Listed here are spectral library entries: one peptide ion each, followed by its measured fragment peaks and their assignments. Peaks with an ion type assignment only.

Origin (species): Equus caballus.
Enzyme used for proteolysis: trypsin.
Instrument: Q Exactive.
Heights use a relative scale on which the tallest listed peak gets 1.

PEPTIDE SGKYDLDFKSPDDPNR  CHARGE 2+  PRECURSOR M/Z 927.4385
136.08|0.06 <immonium Y>
175.12|0.18 <y1>
186.12|0.04 <internal GK>
273.16|0.05 <b3>
368.20|0.03 <y3-H2O>
369.19|0.08 <y3-NH3>
386.21|1.00 <y3>
418.21|0.04 <b4-H2O>
436.22|0.08 <b4>
501.24|0.09 <y4>
507.21|0.03 <internal YDLD>
551.25|0.11 <b5>
664.33|0.06 <b6>
713.32|0.10 <y6>
779.35|0.06 <b7>
800.36|0.14 <y7>
1075.51|0.09 <y9>
1190.54|0.06 <y10>
1418.65|0.04 <y12>
How sure: confident, 99%